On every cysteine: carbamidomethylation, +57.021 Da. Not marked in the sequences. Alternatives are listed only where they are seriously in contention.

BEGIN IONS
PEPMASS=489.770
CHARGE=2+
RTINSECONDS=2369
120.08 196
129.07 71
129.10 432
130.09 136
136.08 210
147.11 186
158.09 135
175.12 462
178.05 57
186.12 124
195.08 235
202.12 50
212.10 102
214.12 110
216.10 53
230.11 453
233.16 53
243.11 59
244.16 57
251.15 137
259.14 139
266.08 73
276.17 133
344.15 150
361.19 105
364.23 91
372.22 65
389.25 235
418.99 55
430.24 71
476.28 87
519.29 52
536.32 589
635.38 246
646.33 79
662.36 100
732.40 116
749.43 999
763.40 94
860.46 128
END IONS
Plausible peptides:
1. TQNVFLTR (0.99)
Bonds covered: 6 of 7
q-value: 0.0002
Protein: Serine/threonine-protein kinase Nek4 (Nek4, Q9Z1J2)
Protein positions: 134-141
Taxon: Mus musculus
Observed mass: 977.525 Da
Residues the ladder does not order: T1-Q2
Interpreted peaks: {"immonium F": 120.08, "y1-NH3": 158.09, "y1": 175.12, "internal NV-CO": 186.12, "a2": 202.12, "b2-H2O": 212.10, "internal NV": 214.12, "b2": 230.11, "internal QN": 243.11, "y2-NH3": 259.14, "y2": 276.17, "b3": 344.15, "internal NVF": 361.19, "y3-NH3": 372.22, "y3": 389.25, "y7-H2O²⁺": 430.24, "y4-NH3": 519.29, "y4": 536.32, "y5": 635.38, "y6-NH3": 732.40, "y6": 749.43, "y7-NH3": 860.46}

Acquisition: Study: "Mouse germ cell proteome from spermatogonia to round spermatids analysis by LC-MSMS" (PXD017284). The biological material was derived from Mus musculus. Experimental condition: material: male germ cells; fraction: fraction 4. The protein sample was treated with trypsin for digestion. The spectra come from Q Exactive HF, and fragmentation was by HCD.